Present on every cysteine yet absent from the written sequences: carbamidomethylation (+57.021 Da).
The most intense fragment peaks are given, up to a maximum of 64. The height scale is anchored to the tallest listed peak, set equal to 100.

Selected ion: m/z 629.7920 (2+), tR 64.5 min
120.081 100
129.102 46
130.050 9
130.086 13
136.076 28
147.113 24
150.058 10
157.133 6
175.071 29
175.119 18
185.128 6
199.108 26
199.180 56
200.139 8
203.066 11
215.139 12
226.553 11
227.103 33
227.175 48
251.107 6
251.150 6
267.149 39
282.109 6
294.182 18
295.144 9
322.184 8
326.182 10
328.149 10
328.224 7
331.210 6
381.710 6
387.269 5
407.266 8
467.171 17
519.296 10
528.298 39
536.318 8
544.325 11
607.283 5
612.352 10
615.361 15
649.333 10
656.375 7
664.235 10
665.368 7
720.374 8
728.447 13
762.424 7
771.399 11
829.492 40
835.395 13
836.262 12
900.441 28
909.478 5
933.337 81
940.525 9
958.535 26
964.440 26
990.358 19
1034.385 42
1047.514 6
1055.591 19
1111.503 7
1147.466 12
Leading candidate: FFEDLM[Oxidation]EGVR - secure
Monoisotopic mass: 1257.5700 Da
Share of listed intensity explained: 24%
Backbone bonds with an ion: 7 of 9
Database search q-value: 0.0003
From protein: Arabinose efflux permease family protein (Ferpe_0849, H9UBS2)
Protein's organism: Fervidobacterium pennivorans
Observed mass: 1257.569 Da
Explained peaks:
mz,ion
120.08,imm(F)
175.12,y1
267.15,a2
295.14,b2
331.21,y3
607.28,y5
656.38,y6-CH4SO
720.37,y6
771.40,y7-CH4SO
835.40,y7
900.44,y8-CH4SO
964.44,y8
1047.51,y9-CH4SO
1111.50,y9

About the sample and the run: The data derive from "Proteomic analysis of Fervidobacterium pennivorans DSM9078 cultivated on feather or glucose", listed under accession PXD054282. The sample comes from Fervidobacterium pennivorans DSM 9078. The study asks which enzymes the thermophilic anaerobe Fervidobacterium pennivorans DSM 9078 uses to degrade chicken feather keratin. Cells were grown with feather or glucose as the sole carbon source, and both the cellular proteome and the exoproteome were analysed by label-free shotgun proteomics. Experimental condition: strain: DSM 9078; genome: CP003260. Protease for the digest: trypsin. Tandem mass spectra were obtained on Orbitrap Exploris 480.